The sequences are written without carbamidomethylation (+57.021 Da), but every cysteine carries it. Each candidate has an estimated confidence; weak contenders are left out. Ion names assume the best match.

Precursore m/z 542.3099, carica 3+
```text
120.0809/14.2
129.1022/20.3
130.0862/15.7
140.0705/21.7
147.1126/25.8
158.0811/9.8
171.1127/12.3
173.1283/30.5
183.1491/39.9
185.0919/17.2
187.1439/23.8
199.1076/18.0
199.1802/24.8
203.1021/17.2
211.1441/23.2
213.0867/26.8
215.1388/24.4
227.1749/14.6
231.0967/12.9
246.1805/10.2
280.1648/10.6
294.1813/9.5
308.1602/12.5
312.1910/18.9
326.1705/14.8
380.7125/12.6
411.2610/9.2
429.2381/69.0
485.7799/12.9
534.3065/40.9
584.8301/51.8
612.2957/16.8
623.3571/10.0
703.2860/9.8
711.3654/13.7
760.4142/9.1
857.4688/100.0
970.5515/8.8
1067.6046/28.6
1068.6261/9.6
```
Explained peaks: Imm-F 120.0809; y1-H2O 129.1022; y1-NH3 130.0862; y1 147.1126; TP-CO internal 171.1127; y3++ 173.1283; PL-CO internal 183.1491; TL-CO internal 187.1439; TP internal 199.1076; LI-CO internal 199.1802; a2 203.1021; PL internal 211.1441; b2-H2O 213.0867; TL internal 215.1388; LI internal 227.1749; b2 231.0967; y2 246.1805; ITP-H2O internal 294.1813; ITP internal 312.1910; b3-H2O 326.1705; y6++ 380.7125; y7++ 429.2381; y8++ 485.7799; y9++ 534.3065; y10++ 584.8301; PHMFV internal 612.2957; y5 623.3571; PHMFVV internal 711.3654; y6 760.4142; y7 857.4688; y8 970.5515; y9 1067.6046
Proposed sequence: ETLITPLPHMFVVK
Assignment confidence: almost certain
PTMs: none | Monoisotopic mass: 1623.9058 Da | Matched intensity: 88% | Source protein: Succinate dehydrogenase [ubiquinone] iron-sulfur subunit, mitochondrial (AXG93_2278s1690, A0A176WFR5) | Residues: 147-160 | Taxon: Marchantia polymorpha | Observed mass: 1623.908 Da | Residues the ladder does not order: E1-T2, M10-F11

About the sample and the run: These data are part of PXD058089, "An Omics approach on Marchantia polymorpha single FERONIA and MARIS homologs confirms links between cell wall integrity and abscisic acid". Sample from Marchantia polymorpha. The sample: run type: fraction series; material: thallus with rhizoids; pooled conditions: Tak-1, Tak-2, Mpfer-1, Mpmri-1; extract: strong cation exchange fractionation; fraction: SCX fraction 8. The peptides come from proteins digested with trypsin. The instrument was Q Exactive Plus, and the fragmentation method was HCD.